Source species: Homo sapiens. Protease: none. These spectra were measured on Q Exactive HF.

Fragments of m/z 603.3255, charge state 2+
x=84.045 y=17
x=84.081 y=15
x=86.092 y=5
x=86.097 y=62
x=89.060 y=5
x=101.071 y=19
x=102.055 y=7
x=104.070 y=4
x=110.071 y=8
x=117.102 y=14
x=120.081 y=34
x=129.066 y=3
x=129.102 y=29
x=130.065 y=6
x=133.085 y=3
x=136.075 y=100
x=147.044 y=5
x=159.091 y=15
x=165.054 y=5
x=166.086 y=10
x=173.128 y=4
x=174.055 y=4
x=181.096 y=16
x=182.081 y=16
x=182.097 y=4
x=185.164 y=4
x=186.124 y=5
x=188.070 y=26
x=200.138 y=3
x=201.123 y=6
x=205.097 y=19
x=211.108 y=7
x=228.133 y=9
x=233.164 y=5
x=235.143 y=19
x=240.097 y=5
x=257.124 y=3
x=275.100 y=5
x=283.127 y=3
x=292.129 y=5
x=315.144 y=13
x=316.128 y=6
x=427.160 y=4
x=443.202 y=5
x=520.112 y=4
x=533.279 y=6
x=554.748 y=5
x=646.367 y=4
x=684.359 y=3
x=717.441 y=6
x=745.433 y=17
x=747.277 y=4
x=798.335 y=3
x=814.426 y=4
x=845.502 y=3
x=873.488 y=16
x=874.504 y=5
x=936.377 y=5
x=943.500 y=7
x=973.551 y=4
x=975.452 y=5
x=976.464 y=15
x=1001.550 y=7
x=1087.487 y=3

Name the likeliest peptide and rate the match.
YVNRIVQQW
Reliability: 0.99
Other possibilities: -

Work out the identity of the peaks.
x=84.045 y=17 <Q-NH3 immonium>
x=84.081 y=15 <unknown>
x=86.092 y=5 <unknown>
x=86.097 y=62 <L/I immonium>
x=89.060 y=5 <unknown>
x=101.071 y=19 <Q immonium>
x=102.055 y=7 <unknown>
x=104.070 y=4 <unknown>
x=110.071 y=8 <unknown>
x=117.102 y=14 <unknown>
x=120.081 y=34 <unknown>
x=129.066 y=3 <unknown>
x=129.102 y=29 <unknown>
x=130.065 y=6 <unknown>
x=133.085 y=3 <unknown>
x=136.075 y=100 <Y immonium>
x=147.044 y=5 <unknown>
x=159.091 y=15 <W immonium>
x=165.054 y=5 <unknown>
x=166.086 y=10 <unknown>
x=173.128 y=4 <unknown>
x=174.055 y=4 <unknown>
x=181.096 y=16 <unknown>
x=182.081 y=16 <unknown>
x=182.097 y=4 <unknown>
x=185.164 y=4 <unknown>
x=186.124 y=5 <unknown>
x=188.070 y=26 <unknown>
x=200.138 y=3 <internal-VQ-CO>
x=201.123 y=6 <unknown>
x=205.097 y=19 <y1>
x=211.108 y=7 <unknown>
x=228.133 y=9 <internal-VQ>
x=233.164 y=5 <unknown>
x=235.143 y=19 <a2>
x=240.097 y=5 <unknown>
x=257.124 y=3 <internal-QQ>
x=275.100 y=5 <unknown>
x=283.127 y=3 <unknown>
x=292.129 y=5 <unknown>
x=315.144 y=13 <y2-H2O>
x=316.128 y=6 <y2-NH3>
x=427.160 y=4 <unknown>
x=443.202 y=5 <y3-H2O>
x=520.112 y=4 <unknown>
x=533.279 y=6 <b4>
x=554.748 y=5 <unknown>
x=646.367 y=4 <b5>
x=684.359 y=3 <unknown>
x=717.441 y=6 <a6>
x=745.433 y=17 <b6>
x=747.277 y=4 <unknown>
x=798.335 y=3 <unknown>
x=814.426 y=4 <unknown>
x=845.502 y=3 <a7>
x=873.488 y=16 <b7>
x=874.504 y=5 <b7 M+1>
x=936.377 y=5 <unknown>
x=943.500 y=7 <y7>
x=973.551 y=4 <a8>
x=975.452 y=5 <unknown>
x=976.464 y=15 <unknown>
x=1001.550 y=7 <b8>
x=1087.487 y=3 <unknown>

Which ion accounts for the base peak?
m/z 136.075, ion Y immonium, the immonium ion of tyrosine.